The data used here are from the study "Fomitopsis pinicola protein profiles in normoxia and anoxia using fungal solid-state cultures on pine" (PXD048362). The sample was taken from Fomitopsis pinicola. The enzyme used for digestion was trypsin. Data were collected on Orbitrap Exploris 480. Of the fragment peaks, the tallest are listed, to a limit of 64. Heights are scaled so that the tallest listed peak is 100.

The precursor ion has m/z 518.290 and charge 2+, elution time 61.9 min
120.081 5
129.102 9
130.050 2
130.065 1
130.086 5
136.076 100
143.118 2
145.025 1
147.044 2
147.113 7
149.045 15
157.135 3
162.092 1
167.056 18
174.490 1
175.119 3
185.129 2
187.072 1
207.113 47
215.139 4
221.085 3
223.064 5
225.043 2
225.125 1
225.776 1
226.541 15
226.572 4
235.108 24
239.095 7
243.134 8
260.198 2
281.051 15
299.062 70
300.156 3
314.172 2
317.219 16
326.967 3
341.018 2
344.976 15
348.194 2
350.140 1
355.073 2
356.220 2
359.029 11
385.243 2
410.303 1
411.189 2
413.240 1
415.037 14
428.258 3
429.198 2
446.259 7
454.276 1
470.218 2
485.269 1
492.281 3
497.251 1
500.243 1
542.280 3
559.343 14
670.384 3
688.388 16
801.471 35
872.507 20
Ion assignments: y1 (147.113), y2 (260.198), y3 (317.219), y4 (446.259), y5 (559.343), y6 (688.388), y7 (801.471), y8 (872.507), b2 (235.108), b3 (348.194), y1-H2O (129.102), y1-NH3 (130.086), y4-H2O (428.258), y6-H2O (670.384), a2 (207.113), AL-CO internal (157.135), AL internal (185.129), EG internal (187.072), LE-CO internal (215.139), LE-H2O internal (225.125), LE internal (243.134), LEG internal (300.156), ALE internal (314.172), LEL internal (356.220), LEGL internal (413.240), ELEG internal (429.198), imm(Y) (136.076)
Peptide: YALELEGLK
P(correct): 99%
Modified residues: none
Bond coverage: 8 of 8
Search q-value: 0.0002
Protein: FAD-binding PCMH-type domain-containing protein (FOMPIDRAFT_90942, S8FYJ2)
Residues: 85-93
Neutral mass: 1034.565 Da
Stretches of unproven order: none